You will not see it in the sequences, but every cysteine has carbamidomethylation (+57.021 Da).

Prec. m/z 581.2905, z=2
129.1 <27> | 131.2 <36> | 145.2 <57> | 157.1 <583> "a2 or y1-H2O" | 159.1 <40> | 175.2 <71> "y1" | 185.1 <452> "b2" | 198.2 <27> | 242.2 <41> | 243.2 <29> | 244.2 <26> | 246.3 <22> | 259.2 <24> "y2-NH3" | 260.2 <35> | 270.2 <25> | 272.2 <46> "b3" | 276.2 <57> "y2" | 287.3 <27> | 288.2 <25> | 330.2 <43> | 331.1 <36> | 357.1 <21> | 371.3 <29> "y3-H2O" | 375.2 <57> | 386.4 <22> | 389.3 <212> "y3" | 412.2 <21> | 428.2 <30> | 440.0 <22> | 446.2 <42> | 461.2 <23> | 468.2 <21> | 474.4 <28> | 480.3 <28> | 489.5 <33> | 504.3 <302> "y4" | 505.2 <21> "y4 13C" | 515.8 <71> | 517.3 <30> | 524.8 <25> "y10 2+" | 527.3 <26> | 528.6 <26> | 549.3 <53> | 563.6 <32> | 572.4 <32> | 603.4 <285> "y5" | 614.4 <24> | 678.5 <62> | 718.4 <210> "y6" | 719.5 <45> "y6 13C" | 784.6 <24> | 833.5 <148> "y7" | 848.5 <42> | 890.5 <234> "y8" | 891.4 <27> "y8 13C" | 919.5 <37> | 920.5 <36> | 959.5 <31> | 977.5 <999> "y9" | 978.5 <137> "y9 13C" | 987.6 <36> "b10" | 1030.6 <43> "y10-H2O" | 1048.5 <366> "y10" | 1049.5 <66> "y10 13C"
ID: IASGDDVDLTR [0.99]
PTMs: none; Molecular formula: C47H80N14O20; Monoisotopic mass: 1160.5673 Da; Intensity explained: 76%; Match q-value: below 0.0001; Neutral mass: 1160.566 Da

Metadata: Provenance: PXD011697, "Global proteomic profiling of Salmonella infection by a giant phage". Experimental condition: organism: Salmonella enterica serovar Typhimurium; material: cells; medium: M9CA medium with glucose. For digestion, trypsin was used. The instrument used was Orbitrap Fusion Lumos. Fragment masses are of low resolution, good to about 0.5 m/z.